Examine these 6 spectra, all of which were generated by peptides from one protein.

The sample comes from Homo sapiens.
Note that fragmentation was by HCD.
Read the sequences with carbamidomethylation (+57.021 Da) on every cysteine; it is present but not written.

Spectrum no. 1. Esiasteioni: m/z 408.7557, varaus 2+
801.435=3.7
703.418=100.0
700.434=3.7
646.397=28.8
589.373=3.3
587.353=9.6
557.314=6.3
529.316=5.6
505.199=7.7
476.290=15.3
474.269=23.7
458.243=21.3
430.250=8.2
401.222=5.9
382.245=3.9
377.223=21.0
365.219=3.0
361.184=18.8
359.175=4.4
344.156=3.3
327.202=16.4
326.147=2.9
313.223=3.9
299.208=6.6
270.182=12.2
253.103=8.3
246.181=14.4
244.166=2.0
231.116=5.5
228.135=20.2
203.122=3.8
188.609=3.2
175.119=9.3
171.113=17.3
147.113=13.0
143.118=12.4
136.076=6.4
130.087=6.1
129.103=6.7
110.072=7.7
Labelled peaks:
  147.113 y1 +K
  246.181 y2 +V
  377.223 y3 +M
  476.290 y4 +V
  589.373 y5 +L
  646.397 y6 +G
  703.418 y7 +G
  171.113 b2 +LG
  228.135 b3 +G
  129.103 y1-H2O
  130.087 y1-NH3
  143.118 a2
  203.122 internal VM-CO
  231.116 internal VM
  270.182 internal GLV
  327.202 internal GGLV
  401.222 internal GLVM
Suggested sequence: LGGLVMVK
ID confidence: 0.99

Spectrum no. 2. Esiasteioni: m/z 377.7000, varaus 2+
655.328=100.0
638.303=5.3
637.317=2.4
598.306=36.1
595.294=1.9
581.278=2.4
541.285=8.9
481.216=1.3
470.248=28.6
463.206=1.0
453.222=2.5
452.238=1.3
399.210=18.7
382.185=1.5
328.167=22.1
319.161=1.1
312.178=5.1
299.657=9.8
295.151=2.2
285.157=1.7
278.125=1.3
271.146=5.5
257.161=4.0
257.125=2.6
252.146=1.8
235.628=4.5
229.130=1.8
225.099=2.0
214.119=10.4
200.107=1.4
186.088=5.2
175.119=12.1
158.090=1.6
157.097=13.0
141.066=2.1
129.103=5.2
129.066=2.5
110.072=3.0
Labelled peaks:
  175.119 y1 +R
  312.178 y2 +H
  399.210 y3 +S
  470.248 y4 +A
  235.628 y4++
  541.285 y5 +A
  271.146 y5++
  598.306 y6 +G
  299.657 y6++
  655.328 y7 +G
  328.167 y7++
  157.097 b2 +VG
  214.119 b3 +G
  285.157 b4 +A
  158.090 y1-NH3
  295.151 y2-NH3
  382.185 y3-NH3
  452.238 y4-H2O
  453.222 y4-NH3
  581.278 y6-NH3
  637.317 y7-H2O
  638.303 y7-NH3
  319.161 y7-H2O++
  129.103 a2
  257.161 a4
  129.066 internal GA
  186.088 internal GGA
  225.099 internal SH
  257.125 internal GGAA
  110.072 H immonium
Suggested sequence: VGGAASHR
ID confidence: 0.90

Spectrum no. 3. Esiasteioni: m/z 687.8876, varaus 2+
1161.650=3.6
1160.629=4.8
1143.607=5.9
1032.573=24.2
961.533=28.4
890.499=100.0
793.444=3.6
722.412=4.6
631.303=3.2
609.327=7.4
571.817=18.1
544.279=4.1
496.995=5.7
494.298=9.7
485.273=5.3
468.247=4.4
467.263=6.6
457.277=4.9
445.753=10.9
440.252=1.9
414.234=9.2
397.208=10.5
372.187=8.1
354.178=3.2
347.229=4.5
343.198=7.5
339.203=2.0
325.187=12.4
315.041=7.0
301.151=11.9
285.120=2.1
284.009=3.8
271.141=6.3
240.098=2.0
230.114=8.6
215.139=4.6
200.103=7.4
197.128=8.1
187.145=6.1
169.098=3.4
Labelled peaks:
  347.229 y3 +SLK
  494.298 y4 +F
  609.327 y5 +D
  722.412 y6 +L
  793.444 y7 +A
  890.499 y8 +P
  445.753 y8++
  961.533 y9 +A
  1032.573 y10 +A
  1160.629 y11 +Q
  215.139 b2 +LT
  343.198 b3 +Q
  414.234 b4 +A
  485.273 b5 +A
  1143.607 y11-NH3
  571.817 y11-H2O++
  197.128 b2-H2O
  325.187 b3-H2O
  397.208 b4-NH3
  467.263 b5-H2O
  468.247 b5-NH3
  187.145 a2
  457.277 a5
  169.098 internal AP
  200.103 internal QA
  230.114 internal TQ
  271.141 internal QAA
  301.151 internal TQA
  372.187 internal TQAA
  544.279 internal PALDF
Suggested sequence: LTQAAPALDFSLK
ID confidence: 0.99

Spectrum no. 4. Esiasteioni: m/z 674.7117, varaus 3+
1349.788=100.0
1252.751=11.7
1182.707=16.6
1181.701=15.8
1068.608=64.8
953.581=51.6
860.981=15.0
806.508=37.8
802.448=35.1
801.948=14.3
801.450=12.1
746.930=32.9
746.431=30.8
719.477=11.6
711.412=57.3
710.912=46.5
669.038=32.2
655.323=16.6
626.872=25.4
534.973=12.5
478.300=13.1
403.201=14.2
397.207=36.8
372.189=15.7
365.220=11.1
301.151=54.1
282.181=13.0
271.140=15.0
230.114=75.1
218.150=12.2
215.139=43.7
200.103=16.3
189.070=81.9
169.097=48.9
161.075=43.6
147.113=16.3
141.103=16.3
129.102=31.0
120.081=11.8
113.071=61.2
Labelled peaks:
  147.113 y1 +K
  218.150 y2 +A
  365.220 y3 +F
  478.300 y4 +L
  719.477 y6 +LK
  806.508 y7 +S
  953.581 y8 +F
  1068.608 y9 +D
  1181.701 y10 +L
  1252.751 y11 +A
  626.872 y11++
  1349.788 y12 +P
  710.912 y13++ +A
  746.431 y14++ +A
  860.981 y16++ +TQ
  189.070 b2 +GM
  403.201 b4 +LT
  129.102 y1-H2O
  801.450 y15-H2O++
  801.948 y15-NH3++
  655.323 b7-H2O
  161.075 a2
  669.038 precursor-NH3+++
  141.103 internal AP-CO
  169.097 internal AP
  200.103 internal QA
  215.139 internal LT
  230.114 internal TQ
  271.140 internal QAA
  282.181 internal PAL
  301.151 internal TQA
  372.189 internal TQAA
  397.207 internal PALD
  120.081 F immonium
  711.412 y13++ M+1
  746.930 y14++ M+1
  1182.707 y10 M+1
Suggested sequence: GMLTQAAPALDFSLKLFAK
ID confidence: 0.99

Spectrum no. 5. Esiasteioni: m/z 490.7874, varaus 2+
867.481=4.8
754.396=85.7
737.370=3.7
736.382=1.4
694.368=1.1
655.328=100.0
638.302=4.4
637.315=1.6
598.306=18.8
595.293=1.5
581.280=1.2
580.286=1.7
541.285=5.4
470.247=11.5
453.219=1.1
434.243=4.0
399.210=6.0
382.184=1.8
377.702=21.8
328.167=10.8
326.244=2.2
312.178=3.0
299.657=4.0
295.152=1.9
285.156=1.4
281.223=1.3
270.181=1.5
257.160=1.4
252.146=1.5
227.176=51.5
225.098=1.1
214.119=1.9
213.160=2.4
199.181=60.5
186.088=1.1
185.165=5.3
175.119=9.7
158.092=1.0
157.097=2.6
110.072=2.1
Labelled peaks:
  175.119 y1 +R
  312.178 y2 +H
  399.210 y3 +S
  470.247 y4 +A
  541.285 y5 +A
  598.306 y6 +G
  299.657 y6++
  655.328 y7 +G
  328.167 y7++
  754.396 y8 +V
  377.702 y8++
  867.481 y9 +L
  434.243 y9++
  227.176 b2 +LL
  326.244 b3 +V
  158.092 y1-NH3
  295.152 y2-NH3
  382.184 y3-NH3
  453.219 y4-NH3
  581.280 y6-NH3
  637.315 y7-H2O
  638.302 y7-NH3
  736.382 y8-H2O
  737.370 y8-NH3
  199.181 a2
  157.097 internal VG
  185.165 internal LV-CO
  186.088 internal GGA
  213.160 internal LV
  214.119 internal VGG
  225.098 internal SH
  270.181 internal LVG
  285.156 internal VGGA
  110.072 H immonium
Suggested sequence: LLVGGAASHR
ID confidence: 0.99

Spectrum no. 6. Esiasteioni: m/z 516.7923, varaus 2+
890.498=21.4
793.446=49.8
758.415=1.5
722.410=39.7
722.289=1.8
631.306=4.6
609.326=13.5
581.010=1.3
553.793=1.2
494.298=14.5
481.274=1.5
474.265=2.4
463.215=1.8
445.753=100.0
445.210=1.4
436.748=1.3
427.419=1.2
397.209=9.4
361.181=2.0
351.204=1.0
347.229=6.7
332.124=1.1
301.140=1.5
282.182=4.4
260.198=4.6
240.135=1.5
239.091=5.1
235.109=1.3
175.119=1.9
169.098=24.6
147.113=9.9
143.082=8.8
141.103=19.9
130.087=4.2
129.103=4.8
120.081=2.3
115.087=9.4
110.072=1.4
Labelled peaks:
  147.113 y1 +K
  260.198 y2 +L
  347.229 y3 +S
  494.298 y4 +F
  609.326 y5 +D
  722.410 y6 +L
  793.446 y7 +A
  890.498 y8 +P
  445.753 y8++
  481.274 y9++ +A
  143.082 b2 +AA
  240.135 b3 +P
  129.103 y1-H2O
  130.087 y1-NH3
  436.748 y8-H2O++
  115.087 a2
  141.103 internal AP-CO
  169.098 internal AP
  235.109 internal FS
  282.182 internal PAL
  397.209 internal PALD
  631.306 internal PALDFS
  120.081 F immonium
Suggested sequence: AAPALDFSLK
ID confidence: 0.99

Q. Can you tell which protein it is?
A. Nicotinate-nucleotide pyrophosphorylase [carboxylating] (QPRT, Q15274).

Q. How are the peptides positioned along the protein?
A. LLVGGAASHR (152-161), VGGAASHR (154-161), LGGLVMVK (164-171), GMLTQAAPALDFSLKLFAK (270-288), LTQAAPALDFSLK (272-284), AAPALDFSLK (275-284).

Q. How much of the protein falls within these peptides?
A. 37 of 297 residues; coverage 12%.